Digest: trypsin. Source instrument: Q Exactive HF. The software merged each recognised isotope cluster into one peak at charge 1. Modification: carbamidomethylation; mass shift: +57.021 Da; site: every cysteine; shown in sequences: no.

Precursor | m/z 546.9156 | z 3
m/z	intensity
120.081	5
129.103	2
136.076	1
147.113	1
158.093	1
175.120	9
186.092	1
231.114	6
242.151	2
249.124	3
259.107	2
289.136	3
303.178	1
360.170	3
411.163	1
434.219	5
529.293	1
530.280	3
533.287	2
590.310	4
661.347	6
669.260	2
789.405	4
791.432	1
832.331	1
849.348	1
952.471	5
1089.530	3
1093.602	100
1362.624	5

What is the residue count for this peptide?
Number of residues: 14.

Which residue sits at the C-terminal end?
Arginine, i.e. R.

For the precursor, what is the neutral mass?
Using (m/z − 1.00728) × 3, the mass is 1637.725 Da.

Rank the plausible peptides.
  EFSGEHYQAGVMQR	near certain, 99%

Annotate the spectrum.
175.120 → y1
303.178 → y2
434.219 → y3
533.287 → y4
590.310 → y5
661.347 → y6
789.405 → y7
952.471 → y8
1089.530 → y9
1362.624 → y12
158.093 → y1-17
259.107 → b2-18
669.260 → b6-18
832.331 → b7-18
249.124 → a2
411.163 → int SGEH
120.081 → imm. F
136.076 → imm. Y

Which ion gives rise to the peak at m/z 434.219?
m/z: 434.219 | Ion: y3 | Description: the last 3 residues (MQR), charge 1+

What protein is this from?
Glutamyl-tRNA(Gln) amidotransferase subunit A (gatA1, A0ABY3YZT0), residues 268 to 281.